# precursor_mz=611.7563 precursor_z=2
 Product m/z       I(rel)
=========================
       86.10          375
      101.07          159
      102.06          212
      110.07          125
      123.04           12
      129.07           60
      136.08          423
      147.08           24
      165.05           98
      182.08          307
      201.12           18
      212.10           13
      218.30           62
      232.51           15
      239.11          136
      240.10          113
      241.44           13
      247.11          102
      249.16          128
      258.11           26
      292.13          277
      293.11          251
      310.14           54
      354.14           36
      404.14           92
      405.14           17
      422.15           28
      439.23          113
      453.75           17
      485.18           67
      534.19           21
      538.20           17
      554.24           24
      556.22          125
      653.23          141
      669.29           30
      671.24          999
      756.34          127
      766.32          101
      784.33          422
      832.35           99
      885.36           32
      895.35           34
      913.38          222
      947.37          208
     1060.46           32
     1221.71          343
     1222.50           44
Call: HTDMADIEQY (high)
Chemical formula: C51H75N13O20S | Precursor mass error: +0.7 ppm | Intensity explained: 75% | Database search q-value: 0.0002 | Protein match: N-acetylaspartate synthetase (NAT8L, Q8N9F0) | Residues: 166-175 | Species: Homo sapiens | Measured neutral mass: 1221.498 Da
Matched peaks: [(86.10, "imm(L/I)"), (101.07, "imm(Q)"), (102.06, "imm(E)"), (110.07, "imm(H)"), (136.08, "imm(Y)"), (182.08, "y1"), (239.11, "b2"), (240.10, "internal EQ-H2O"), (258.11, "internal EQ"), (292.13, "y2-H2O"), (293.11, "y2-NH3"), (310.14, "y2"), (354.14, "b3"), (422.15, "y3-NH3"), (485.18, "b4"), (538.20, "b5-H2O"), (556.22, "b5"), (653.23, "b6-H2O"), (671.24, "b6"), (756.34, "a7"), (766.32, "b7-H2O"), (784.33, "b7"), (895.35, "b8-H2O"), (913.38, "b8"), (1222.50, "precursor")]
Another precursor seems to contribute: YLDYDDTRY (2+), giving y3 439.23, y5 669.29, y6 832.35, y7 947.37, y8 1060.46

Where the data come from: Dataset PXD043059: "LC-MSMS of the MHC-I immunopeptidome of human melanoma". The material is from Homo sapiens. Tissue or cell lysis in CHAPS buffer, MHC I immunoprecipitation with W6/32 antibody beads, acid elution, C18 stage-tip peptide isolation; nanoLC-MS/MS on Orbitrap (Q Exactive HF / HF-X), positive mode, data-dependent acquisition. Sample conditions: extract: MHC class I immunoprecipitated peptides. These peptides were analyzed without prior protease digestion.